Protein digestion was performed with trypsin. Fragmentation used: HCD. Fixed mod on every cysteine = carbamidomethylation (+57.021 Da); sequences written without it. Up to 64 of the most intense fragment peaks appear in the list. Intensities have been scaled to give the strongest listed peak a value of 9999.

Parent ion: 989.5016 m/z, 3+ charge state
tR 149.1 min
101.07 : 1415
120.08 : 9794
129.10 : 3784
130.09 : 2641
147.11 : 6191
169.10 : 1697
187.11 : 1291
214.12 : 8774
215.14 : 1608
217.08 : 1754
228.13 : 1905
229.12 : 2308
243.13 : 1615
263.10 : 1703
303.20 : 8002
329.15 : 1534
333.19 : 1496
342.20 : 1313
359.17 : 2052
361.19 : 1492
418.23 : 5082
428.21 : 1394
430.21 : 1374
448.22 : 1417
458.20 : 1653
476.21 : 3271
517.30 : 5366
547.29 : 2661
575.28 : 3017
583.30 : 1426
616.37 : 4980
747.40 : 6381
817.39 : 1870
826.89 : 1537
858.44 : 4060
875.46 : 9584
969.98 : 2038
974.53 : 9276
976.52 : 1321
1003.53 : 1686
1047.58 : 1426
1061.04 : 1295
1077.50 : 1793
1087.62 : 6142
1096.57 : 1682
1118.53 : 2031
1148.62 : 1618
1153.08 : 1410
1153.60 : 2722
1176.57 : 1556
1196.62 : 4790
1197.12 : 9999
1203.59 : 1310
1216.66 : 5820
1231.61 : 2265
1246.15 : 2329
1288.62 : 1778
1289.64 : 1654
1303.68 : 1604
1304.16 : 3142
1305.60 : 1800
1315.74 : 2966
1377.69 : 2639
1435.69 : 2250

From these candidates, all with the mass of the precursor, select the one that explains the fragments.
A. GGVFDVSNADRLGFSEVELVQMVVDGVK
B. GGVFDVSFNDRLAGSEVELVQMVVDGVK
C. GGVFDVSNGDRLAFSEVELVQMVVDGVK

A
Counting the matched b and y ions gives 23 for A, 20 for B and 21 for C.

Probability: 99%
Explained peaks:
101.07,imm(Q)
120.08,imm(F)
129.10,y1-H2O
130.09,y1-NH3
147.11,y1
169.10,int VS-H2O
187.11,int VS
214.12,b3
215.14,int EL-CO
217.08,int SE
228.13,int VQ
229.12,int EV
243.13,int EL
263.10,int FD
303.20,y3
333.19,a4
342.20,int VEL
359.17,int VQM
361.19,b4
418.23,y4
448.22,a5
458.20,b5-H2O
476.21,b5
517.30,y5
547.29,a6
575.28,b6
616.37,y6
747.40,y7
817.39,b16-H2O²⁺
858.44,y8-NH3
875.46,y8
974.53,y9
1087.62,y10
1118.53,b11
1153.08,y21²⁺
1196.62,y22²⁺
1197.12,y22²⁺ isotope
1216.66,y11
1231.61,b12
1246.15,y23²⁺
1288.62,b13
1303.68,y24²⁺
1315.74,y12
1435.69,b14